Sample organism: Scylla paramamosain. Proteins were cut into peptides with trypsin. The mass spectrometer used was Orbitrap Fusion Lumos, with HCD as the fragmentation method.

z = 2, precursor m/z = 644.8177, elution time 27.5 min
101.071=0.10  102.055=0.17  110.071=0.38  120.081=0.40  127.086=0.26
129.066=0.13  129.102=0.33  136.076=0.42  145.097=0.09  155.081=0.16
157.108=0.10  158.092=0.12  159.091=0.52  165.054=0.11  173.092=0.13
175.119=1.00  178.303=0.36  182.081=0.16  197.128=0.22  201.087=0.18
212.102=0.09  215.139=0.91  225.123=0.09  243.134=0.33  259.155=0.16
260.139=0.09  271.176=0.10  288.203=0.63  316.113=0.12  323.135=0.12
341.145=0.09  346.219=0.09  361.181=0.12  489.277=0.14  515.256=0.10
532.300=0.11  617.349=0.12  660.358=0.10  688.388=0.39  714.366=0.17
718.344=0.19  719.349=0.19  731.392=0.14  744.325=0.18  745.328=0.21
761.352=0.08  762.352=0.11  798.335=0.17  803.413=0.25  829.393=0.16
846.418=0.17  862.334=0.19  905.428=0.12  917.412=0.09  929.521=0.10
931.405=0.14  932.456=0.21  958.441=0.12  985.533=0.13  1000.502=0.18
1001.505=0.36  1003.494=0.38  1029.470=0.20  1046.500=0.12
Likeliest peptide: ELAEDAQWK(+43.01)R [90%]
Modifications: carbamylation on K9 | Theoretical neutral mass: 1287.6208 Da | Share of listed intensity explained: 36% | Precursor neutral mass: 1287.621 Da | Residues whose order the peaks leave open: E1-L2, A3-E4
What each peak is:
  101.07 Imm-Q
  102.06 a1
  157.11 y1-H2O
  158.09 y1-NH3
  159.09 Imm-W
  175.12 y1
  215.14 a2
  225.12 b2-H2O
  243.13 b2
  316.11 AED internal
  346.22 y2
  532.30 y3
  660.36 y4
  714.37 y5-NH3
  731.39 y5
  829.39 y6-NH3
  846.42 y6
  958.44 y7-NH3
  1029.47 y8-NH3
  1046.50 y8